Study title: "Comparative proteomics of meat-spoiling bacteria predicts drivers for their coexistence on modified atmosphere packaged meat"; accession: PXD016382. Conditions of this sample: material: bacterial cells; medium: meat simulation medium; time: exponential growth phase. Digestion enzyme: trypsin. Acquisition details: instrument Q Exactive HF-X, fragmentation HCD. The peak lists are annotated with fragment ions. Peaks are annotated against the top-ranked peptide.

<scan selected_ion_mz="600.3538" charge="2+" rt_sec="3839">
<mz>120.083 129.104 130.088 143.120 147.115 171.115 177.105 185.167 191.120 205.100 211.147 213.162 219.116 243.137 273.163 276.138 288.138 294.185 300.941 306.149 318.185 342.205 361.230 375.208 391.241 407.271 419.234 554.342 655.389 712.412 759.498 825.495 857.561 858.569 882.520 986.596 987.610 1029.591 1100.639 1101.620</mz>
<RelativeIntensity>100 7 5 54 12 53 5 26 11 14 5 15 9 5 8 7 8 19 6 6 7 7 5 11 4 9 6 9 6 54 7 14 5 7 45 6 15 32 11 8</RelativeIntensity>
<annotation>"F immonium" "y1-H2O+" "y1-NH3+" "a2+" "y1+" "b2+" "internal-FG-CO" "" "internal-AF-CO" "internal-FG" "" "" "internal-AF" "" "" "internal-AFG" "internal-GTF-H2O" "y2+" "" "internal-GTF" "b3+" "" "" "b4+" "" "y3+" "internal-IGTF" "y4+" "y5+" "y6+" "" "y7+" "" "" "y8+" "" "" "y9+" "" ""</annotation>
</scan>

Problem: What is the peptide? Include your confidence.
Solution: VAFGIGTFLFK (firm, 99%)

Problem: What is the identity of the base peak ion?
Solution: It is F immonium at m/z 120.083: the immonium ion of phenylalanine.

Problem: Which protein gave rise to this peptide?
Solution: Antiholin-like protein LrgB (lrgB, A0AAW9KEH3, Carnobacterium maltaromaticum), residues 12 to 22 (other genes whose proteins hold it: 1).

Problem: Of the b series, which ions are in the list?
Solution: b2, b3 and b4.